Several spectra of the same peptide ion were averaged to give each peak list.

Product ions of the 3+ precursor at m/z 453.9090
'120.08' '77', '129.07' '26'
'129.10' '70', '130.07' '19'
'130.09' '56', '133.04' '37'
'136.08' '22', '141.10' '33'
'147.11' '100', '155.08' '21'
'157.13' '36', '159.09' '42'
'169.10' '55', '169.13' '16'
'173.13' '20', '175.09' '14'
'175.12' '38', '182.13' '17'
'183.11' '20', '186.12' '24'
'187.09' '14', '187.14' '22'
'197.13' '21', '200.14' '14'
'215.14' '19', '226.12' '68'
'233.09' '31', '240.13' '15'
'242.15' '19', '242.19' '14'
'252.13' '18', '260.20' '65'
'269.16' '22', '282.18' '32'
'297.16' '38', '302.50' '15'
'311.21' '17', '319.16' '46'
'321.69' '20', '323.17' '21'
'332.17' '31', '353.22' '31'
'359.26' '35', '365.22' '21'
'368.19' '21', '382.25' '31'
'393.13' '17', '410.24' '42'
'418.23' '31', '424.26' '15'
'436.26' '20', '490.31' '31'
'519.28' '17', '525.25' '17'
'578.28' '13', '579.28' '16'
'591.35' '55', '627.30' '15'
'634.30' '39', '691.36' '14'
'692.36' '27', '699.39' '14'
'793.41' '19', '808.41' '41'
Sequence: AGPALAAGC[+57.0215]TMVLK
P(correct): 0.99
Chemical formula: C58H102N16O17S2 | Monoisotopic mass: 1358.7050 Da | Intensity explained: 45% | Bond coverage: 10 of 13 | Source protein: Succinate-semialdehyde dehydrogenase [NADP(+)] GabD (gabD, P25526) | Organism: Escherichia coli | Order taken from the database: A1-G2, G8-C9
Peak annotations: y_1+ = 147.11; y_2+ = 260.20; y_3+ = 359.26; y_4+ = 490.31; y_5+ = 591.35; y_7+ = 808.41; b_2+ = 129.07; b_3+ = 226.12; b_4+ = 297.16; b_5+ = 410.24; y_1-H2O+ = 129.10; y_1-NH3+ = 130.09; y_2-H2O+ = 242.19; a_4+ = 269.16; a_5+ = 382.25; int(PAL) = 282.18; int(TMV) = 332.17; int(PALA) = 353.22; int(C[+57.0215]TM) = 393.13; int(PALAA) = 424.26; imm C(cam) = 133.04

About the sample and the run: The biological source of the sample is Escherichia coli. Note that fragmentation was by HCD.